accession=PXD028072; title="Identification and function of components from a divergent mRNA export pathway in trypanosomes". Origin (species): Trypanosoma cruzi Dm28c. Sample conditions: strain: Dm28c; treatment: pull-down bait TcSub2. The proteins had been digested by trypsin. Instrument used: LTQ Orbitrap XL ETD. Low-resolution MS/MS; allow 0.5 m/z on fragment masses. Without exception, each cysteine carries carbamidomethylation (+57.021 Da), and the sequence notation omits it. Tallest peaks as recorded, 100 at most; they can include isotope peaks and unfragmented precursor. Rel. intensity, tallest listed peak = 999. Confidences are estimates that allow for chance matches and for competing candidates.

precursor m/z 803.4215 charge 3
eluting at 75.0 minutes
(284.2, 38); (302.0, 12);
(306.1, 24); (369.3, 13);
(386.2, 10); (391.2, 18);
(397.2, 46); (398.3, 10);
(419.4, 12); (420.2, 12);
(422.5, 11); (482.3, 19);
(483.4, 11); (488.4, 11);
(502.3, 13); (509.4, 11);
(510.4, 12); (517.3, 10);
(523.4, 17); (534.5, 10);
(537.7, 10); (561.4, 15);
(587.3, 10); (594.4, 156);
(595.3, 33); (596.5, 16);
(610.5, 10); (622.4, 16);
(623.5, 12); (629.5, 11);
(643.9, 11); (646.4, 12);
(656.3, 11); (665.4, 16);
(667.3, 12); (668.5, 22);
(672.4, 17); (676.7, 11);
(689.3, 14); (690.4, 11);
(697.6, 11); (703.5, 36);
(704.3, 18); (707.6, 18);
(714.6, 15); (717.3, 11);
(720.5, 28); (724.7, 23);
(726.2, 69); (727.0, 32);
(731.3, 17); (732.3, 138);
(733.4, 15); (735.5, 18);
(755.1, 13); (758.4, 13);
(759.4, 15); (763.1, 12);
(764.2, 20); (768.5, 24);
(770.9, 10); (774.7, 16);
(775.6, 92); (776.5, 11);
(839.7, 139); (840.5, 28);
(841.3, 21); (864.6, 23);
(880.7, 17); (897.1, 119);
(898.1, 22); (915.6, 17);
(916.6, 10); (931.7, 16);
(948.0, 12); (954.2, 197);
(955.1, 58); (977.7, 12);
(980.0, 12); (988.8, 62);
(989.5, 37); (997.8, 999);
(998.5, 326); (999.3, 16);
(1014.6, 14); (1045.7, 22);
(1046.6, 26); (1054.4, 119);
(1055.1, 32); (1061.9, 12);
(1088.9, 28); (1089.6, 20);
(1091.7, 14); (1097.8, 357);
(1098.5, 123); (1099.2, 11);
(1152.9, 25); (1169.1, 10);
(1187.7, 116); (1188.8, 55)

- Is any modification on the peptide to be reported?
  Negative.

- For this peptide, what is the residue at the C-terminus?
  It is lysine (K).

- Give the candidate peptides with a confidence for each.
  DVSISNDGATIMNLLEIVHPAAK
Probability: 0.99

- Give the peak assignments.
  997.8 -> y19++ | 1097.8 -> y21++ | 954.2 -> y18++ | 839.7 -> y16++ | 732.3 -> y21+++ | 1054.4 -> y20++ | 897.1 -> y17++ | 1187.7 -> y11-NH3+ | 775.6 -> y14++ | 1188.8 -> y11-NH3+ isotope | 397.2 -> b4-H2O+ | 284.2 -> b3-H2O+ | 864.6 -> y8+ | 668.5 -> y12++ | 398.3 -> b4-H2O+ isotope

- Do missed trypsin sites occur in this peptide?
  It has none.

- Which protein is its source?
  T-complex protein 1 subunit eta (TCDM_00106, V5C2S4), residues 54 to 76.

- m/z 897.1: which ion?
  You are looking at y17++ at m/z 897.1, which corresponds to the last 17 residues (DGATIMNLLEIVHPAAK), charge 2+.

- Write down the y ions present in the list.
  y8, y12, y14, y16, y17, y18, y19, y20 and y21.